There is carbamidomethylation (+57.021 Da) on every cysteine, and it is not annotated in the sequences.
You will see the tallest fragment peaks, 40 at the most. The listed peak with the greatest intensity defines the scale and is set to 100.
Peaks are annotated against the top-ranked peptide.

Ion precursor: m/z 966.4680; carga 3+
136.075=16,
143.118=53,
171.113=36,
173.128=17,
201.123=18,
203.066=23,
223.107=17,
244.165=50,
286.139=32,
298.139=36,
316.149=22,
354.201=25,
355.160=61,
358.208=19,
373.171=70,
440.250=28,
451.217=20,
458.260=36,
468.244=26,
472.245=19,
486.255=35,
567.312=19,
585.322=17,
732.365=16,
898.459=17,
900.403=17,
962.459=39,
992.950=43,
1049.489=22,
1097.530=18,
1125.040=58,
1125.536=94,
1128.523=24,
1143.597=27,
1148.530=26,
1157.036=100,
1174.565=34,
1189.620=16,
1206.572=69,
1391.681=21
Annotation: Y immonium at 136.075, a_2 at 143.118, b_2 at 171.113, internal SL-CO at 173.128, internal SL at 201.123, internal DS at 203.066, y_2 at 244.165, b_3 at 286.139, internal LDS-H2O at 298.139, internal LDS at 316.149, b_4-H2O at 355.160, y_3 at 358.208, b_4 at 373.171, a_5 at 458.260, b_5-H2O at 468.244, b_5 at 486.255, b_6-H2O at 567.312, b_6 at 585.322, y_6 at 732.365, y_8-CH4SO at 898.459, y_8 at 962.459, y_16^2+ at 992.950, y_17^2+ at 1049.489, y_20-CH4SO^2+ at 1125.040, y_20-CH4SO^2+ isotope at 1125.536, y_19^2+ at 1128.523, y_20-NH3^2+ at 1148.530, y_20^2+ at 1157.036, y_21-CH4SO^2+ at 1174.565, y_10 at 1189.620, y_21^2+ at 1206.572, y_12 at 1391.681
Candidate sequences:
1. GLDSLVGGTIWDEYSN[Deamidated]KVTELM[Oxidation]NNPK: 0.95
Modifications: deamidation on N16 and oxidation on M22
Chemical formula: C126H197N31O45S
Explained intensity: 87%
Cleavages seen: 14 of 25
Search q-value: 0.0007

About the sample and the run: Recorded for this sample: organism: microbial mat metagenome (Epsilon- and Gammaproteobacteria); material: filamentous microbial biofilm; setting: shallow-water marine gas vent, about 3 m depth; extract: total protein, Laemmli buffer and urea, in-gel trypsin digest; method: label-free nanoLC-MS/MS, C18, Q Exactive HF, data-dependent acquisition. Enzyme used for proteolysis: trypsin.